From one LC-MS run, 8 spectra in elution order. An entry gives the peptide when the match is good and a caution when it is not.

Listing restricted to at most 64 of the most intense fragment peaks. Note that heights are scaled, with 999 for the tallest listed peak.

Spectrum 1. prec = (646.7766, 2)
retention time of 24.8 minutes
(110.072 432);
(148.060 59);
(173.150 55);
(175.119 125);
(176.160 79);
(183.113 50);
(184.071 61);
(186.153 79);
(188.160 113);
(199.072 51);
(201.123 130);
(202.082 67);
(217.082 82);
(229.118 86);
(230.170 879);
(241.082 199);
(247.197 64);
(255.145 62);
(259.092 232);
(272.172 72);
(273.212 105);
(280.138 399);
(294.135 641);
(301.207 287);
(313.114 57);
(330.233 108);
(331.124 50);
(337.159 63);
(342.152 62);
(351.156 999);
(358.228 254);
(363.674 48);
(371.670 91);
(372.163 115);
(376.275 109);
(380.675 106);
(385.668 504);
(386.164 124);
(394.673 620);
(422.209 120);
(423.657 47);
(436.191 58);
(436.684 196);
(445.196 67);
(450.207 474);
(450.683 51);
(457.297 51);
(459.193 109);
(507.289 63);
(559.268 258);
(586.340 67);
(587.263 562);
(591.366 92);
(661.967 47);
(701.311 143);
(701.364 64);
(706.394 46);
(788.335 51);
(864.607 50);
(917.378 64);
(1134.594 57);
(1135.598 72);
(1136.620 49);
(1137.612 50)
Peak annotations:
351.156 → b4++
230.170 → tag ion
394.673 → b5++
587.263 → b3+
385.668 → b5-H2O++
450.207 → b2+
110.072 → immonium H
301.207 → b1+
559.268 → a3+
259.092 → y2-H2O+
701.311 → b4+
201.123 → internal EV-CO
422.209 → a2+
459.193 → b6++
273.212 → a1+
229.118 → internal EV
217.082 → internal SE
445.196 → internal SEVE
202.082 → internal NS
917.378 → b6+
342.152 → b4-H2O++
184.071 → internal NS-H2O
148.060 → y1+
313.114 → internal NSE-H2O
788.335 → b5+
199.072 → internal SE-H2O
450.683 → b6-NH3++
331.124 → internal NSE
Top candidate: [+229.1629]-AC[+45.9877]HNSEVEE, 75%

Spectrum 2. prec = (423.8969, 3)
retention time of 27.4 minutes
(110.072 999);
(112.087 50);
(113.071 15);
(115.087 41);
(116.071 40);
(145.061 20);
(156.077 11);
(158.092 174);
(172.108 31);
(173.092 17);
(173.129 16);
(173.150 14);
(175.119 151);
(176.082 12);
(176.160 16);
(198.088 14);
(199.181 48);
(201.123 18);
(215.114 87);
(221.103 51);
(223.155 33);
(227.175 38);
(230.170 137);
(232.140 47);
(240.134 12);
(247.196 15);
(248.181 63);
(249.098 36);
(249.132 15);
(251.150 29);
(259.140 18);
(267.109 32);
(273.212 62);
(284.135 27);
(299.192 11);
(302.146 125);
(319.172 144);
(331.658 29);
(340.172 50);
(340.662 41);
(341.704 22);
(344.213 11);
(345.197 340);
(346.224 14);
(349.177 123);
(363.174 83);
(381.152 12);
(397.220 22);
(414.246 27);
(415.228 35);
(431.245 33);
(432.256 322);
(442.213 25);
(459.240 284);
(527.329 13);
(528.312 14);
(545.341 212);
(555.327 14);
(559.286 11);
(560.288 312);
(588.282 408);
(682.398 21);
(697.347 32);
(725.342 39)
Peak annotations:
110.072 → immonium H
588.282 → b3+
345.197 → b1+
432.256 → y4+
560.288 → a3+
459.240 → b2+
545.341 → y5+
158.092 → y1-NH3+
175.119 → y1+
319.172 → y3+
230.170 → tag ion
302.146 → y3-NH3+
215.114 → y2-NH3+
363.174 → b4++
112.087 → immonium R-NH3
199.181 → internal LL-CO
232.140 → y2+
725.342 → b4+
227.175 → internal LL
249.098 → internal EH-H2O
415.228 → y4-NH3+
431.245 → a2+
223.155 → internal HL-CO
267.109 → internal EH
697.347 → a4+
251.150 → internal HL
414.246 → y4-H2O+
442.213 → b2-NH3+
341.704 → y6++
397.220 → y7-H2O++
682.398 → y6+
145.061 → internal SG
201.123 → internal LS
173.129 → internal LS-CO
528.312 → y5-NH3+
527.329 → y5-H2O+
381.152 → internal NEH
Top candidate: (+229.16)-N(+0.98)NEHLLSGR, 70%; alternatively (+229.16)-NN(+0.98)EHLLSGR, 30%
Too few site-determining ions to place the modification firmly.

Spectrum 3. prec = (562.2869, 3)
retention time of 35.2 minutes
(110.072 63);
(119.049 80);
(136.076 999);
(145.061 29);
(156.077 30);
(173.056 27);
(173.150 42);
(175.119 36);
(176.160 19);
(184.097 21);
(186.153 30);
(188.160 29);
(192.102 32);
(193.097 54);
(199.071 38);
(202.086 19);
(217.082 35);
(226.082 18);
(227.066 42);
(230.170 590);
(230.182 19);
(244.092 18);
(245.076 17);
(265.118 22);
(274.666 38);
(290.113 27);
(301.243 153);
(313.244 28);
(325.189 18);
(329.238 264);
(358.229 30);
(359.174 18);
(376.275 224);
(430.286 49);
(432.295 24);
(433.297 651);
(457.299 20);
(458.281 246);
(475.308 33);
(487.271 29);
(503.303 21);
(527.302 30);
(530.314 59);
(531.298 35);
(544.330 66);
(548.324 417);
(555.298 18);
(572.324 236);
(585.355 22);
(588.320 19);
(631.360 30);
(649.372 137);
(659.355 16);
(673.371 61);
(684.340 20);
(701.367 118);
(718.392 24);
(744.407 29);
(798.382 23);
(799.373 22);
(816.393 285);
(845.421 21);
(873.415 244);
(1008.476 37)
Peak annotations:
136.076 → immonium Y
433.297 → y2+
230.170 → tag ion
548.324 → y3+
816.393 → b5+
329.238 → b1+
458.281 → b2+
873.415 → b6+
572.324 → b3+
376.275 → y1+
301.243 → a1+
649.372 → y4+
701.367 → b4+
544.330 → a3+
673.371 → a4+
530.314 → y3-H2O+
430.286 → a2+
227.066 → internal ED-H2O
199.071 → internal TN(+0.98)-H2O
274.666 → y3++
217.082 → internal TN(+0.98)
531.298 → y3-NH3+
631.360 → y4-H2O+
145.061 → internal DG-CO
173.056 → internal DG
798.382 → b5-H2O+
799.373 → b5-NH3+
265.118 → internal YT
845.421 → a6+
684.340 → b4-NH3+
244.092 → internal EN
226.082 → internal EN-H2O
555.298 → b3-NH3+
325.189 → y4++
245.076 → internal ED
Top candidate: (+229.16)-VENEDGYTN(+0.98)GK(+229.16), 90%

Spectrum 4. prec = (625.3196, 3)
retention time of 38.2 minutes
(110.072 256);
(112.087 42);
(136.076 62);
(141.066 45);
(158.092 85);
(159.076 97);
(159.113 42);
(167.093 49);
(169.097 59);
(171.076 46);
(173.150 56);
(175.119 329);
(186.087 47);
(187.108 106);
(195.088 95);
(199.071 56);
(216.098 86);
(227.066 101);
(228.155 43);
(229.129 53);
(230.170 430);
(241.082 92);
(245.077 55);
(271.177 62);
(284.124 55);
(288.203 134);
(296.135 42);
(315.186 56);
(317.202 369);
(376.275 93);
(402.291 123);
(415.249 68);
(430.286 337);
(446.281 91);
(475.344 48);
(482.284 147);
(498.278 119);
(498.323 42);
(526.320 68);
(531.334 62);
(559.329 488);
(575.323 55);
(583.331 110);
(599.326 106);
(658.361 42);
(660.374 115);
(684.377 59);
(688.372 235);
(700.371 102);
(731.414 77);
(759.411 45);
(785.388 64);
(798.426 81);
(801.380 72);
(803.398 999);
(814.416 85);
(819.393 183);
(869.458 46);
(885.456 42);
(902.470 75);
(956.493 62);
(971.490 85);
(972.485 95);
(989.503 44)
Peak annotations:
803.398 → b5+
559.329 → b3+
230.170 → tag ion
317.202 → b1+
430.286 → b2+
175.119 → y1+
110.072 → immonium H
688.372 → b4+
288.203 → y2+
402.291 → a2+
498.278 → y4+
660.374 → a4+
599.326 → y5+
187.108 → internal VS
700.371 → y6+
227.066 → internal ED-H2O
159.076 → internal SA
972.485 → y9+
216.098 → internal NT
971.490 → b7-H2O+
158.092 → y1-NH3+
814.416 → y7+
902.470 → b6+
785.388 → b5-H2O+
531.334 → a3+
271.177 → y2-NH3+
169.097 → internal VS-H2O
245.077 → internal ED
186.087 → internal AN
141.066 → internal SA-H2O
989.503 → b7+
112.087 → immonium R-NH3
159.113 → internal VS-CO
885.456 → y8+
Top candidate: (+229.16)-SIEEDVSANTTGH(+15.99)LR, 60%

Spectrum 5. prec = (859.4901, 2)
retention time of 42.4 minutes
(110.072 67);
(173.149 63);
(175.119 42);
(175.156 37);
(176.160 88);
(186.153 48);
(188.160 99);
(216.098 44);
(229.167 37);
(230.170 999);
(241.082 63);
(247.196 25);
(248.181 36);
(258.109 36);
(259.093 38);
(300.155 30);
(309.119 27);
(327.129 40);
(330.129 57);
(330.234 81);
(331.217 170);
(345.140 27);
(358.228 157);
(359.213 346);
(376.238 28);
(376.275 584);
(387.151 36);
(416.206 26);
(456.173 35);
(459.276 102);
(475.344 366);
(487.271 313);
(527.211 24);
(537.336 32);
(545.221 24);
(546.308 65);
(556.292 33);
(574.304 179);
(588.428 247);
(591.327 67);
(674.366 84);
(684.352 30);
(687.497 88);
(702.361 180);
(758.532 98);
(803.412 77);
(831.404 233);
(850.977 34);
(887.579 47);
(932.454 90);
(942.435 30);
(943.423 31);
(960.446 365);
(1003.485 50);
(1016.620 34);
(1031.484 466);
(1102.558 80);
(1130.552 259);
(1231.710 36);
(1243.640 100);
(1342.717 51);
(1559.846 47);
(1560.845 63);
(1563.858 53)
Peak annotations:
230.170 → tag ion
376.275 → y1+
1031.484 → b7+
475.344 → y2+
960.446 → b6+
487.271 → b2+
1130.552 → b8+
588.428 → y3+
831.404 → b5+
702.361 → b4+
574.304 → b3+
358.228 → b1+
459.276 → a2+
1243.640 → b9+
758.532 → y5+
932.454 → a6+
687.497 → y4+
674.366 → a4+
330.234 → a1+
1102.558 → a8+
803.412 → a5+
546.308 → a3+
241.082 → internal EE-H2O
330.129 → internal EEA
1342.717 → b10+
1003.485 → a7+
887.579 → y6+
216.098 → internal SQ
327.129 → internal Q(+0.98)SQ-H2O
259.093 → internal EE
258.109 → internal QE
387.151 → internal QEE
1231.710 → y9+
1016.620 → y7+
850.977 → p-NH3++
556.292 → b3-H2O+
943.423 → b6-NH3+
942.435 → b6-H2O+
684.352 → b4-H2O+
300.155 → internal EAV
345.140 → internal Q(+0.98)SQ
Top candidate: (+229.16)-QQ(+0.98)SQEEAVIVK(+229.16), 55%; alternatively (+229.16)-Q(+0.98)QSQEEAVIVK(+229.16), 45%
Too few site-determining ions to place the modification firmly.

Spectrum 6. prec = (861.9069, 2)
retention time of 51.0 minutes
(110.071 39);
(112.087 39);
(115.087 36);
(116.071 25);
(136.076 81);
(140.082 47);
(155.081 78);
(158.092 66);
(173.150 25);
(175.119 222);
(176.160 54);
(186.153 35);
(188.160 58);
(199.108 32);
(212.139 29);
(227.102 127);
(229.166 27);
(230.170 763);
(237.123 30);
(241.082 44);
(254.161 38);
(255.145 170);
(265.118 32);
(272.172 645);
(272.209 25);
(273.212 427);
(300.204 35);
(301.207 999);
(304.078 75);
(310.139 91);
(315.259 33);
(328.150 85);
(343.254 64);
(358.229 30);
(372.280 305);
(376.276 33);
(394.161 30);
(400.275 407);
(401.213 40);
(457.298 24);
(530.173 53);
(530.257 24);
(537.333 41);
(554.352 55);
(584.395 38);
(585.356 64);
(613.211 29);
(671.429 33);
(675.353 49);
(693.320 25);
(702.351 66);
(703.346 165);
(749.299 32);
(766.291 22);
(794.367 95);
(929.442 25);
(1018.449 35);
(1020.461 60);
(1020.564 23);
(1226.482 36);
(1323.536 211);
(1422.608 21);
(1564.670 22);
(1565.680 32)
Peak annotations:
301.207 → b1+
230.170 → tag ion
272.172 → y2+
273.212 → a1+
400.275 → b2+
372.280 → a2+
175.119 → y1+
1323.536 → y11+
255.145 → y2-NH3+
703.346 → b5+
227.102 → internal PE
794.367 → y6+
310.139 → internal PET-H2O
328.150 → internal PET
136.076 → immonium Y
155.081 → internal PG
304.078 → internal PGC[+45.9877]
158.092 → y1-NH3+
1020.461 → y8+
554.352 → b4+
530.173 → internal PGC[+45.9877]PE
675.353 → a5+
401.213 → y3+
112.087 → immonium R-NH3
254.161 → y2-H2O+
1226.482 → y10+
199.108 → internal PE-CO
265.118 → internal TY
749.299 → internal PETYEE
394.161 → internal ETY
237.123 → internal TY-CO
693.320 → y5+
929.442 → b7+
530.257 → y4+
1422.608 → y12+
Top candidate: [+229.1629]-AVPGC[+45.9877]PETYEEPR, 90%

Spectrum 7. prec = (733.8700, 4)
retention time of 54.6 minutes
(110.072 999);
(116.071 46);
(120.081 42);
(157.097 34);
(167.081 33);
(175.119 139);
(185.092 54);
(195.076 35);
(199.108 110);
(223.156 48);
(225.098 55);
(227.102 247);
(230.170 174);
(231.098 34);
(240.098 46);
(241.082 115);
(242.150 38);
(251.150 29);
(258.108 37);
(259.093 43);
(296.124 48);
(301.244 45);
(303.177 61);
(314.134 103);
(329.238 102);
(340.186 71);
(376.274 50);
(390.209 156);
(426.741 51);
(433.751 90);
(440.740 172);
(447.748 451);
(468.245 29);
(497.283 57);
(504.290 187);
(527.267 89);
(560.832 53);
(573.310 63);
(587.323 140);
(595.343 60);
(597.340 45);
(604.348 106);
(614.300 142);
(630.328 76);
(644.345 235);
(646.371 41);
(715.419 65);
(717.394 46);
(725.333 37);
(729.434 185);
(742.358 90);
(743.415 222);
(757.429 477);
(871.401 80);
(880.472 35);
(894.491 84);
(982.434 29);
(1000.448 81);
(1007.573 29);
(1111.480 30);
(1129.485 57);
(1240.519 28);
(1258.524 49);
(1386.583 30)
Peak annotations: none
Top candidate: no confident match

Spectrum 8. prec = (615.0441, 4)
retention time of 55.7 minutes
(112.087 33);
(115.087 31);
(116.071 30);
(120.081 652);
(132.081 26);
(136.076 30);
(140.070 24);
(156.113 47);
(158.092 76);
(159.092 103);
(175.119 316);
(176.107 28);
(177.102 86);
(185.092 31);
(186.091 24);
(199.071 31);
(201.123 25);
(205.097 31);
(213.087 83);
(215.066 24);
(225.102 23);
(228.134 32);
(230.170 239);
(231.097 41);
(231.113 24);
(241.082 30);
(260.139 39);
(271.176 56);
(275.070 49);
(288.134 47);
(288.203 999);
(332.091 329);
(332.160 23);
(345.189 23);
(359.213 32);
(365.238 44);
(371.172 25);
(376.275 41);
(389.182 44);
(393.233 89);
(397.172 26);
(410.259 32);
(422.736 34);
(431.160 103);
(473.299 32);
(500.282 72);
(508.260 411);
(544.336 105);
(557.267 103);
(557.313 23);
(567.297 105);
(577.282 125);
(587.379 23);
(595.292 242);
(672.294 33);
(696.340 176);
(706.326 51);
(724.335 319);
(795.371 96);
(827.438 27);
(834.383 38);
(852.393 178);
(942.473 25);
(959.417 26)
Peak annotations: none
Top candidate: no confident match

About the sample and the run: The sample comes from Lathyrus oleraceus subsp. oleraceus. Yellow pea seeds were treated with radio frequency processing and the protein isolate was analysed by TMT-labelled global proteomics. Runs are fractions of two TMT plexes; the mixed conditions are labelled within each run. Experimental condition: material: seed protein isolate. For digestion, trypsin was used. The peptide ions were fragmented by HCD; the mass spectrometer was Q Exactive.